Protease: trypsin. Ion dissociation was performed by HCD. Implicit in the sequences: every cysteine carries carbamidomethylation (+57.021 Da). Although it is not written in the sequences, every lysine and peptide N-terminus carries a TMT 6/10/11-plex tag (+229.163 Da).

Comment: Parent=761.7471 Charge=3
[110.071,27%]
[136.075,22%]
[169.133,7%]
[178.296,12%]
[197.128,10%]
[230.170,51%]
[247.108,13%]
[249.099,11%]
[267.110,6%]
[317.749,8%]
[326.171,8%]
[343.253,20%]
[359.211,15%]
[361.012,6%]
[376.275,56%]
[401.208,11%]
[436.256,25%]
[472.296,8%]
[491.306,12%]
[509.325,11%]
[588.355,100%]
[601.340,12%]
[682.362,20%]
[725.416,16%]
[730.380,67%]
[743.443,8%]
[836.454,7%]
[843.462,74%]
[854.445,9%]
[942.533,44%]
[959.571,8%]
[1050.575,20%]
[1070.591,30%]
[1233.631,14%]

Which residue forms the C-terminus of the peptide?
Lysine, K.

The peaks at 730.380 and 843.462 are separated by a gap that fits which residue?
Between the peaks lies a gap of 113.082, matching leucine or isoleucine (L/I), for which the residue mass is 113.084.

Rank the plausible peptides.
ELQ(deam)ELVQYPVEHPDK - near certain, 99%

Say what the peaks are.
y3 (588.355) | b5 (843.462) | b4 (730.380) | y1 (376.275) | cleaved tag (230.170) | b6 (942.533) | b7 (1070.591) | Imm-H (110.071) | Imm-Y (136.075) | y7 (1050.575) | y4 (725.416) | b1 (359.211) | y2 (491.306) | b3 (601.340) | int EH-18 (249.099) | int PV (197.128) | int PVE (326.171) | b2 (472.296) | int PV-28 (169.133) | int EH (267.110)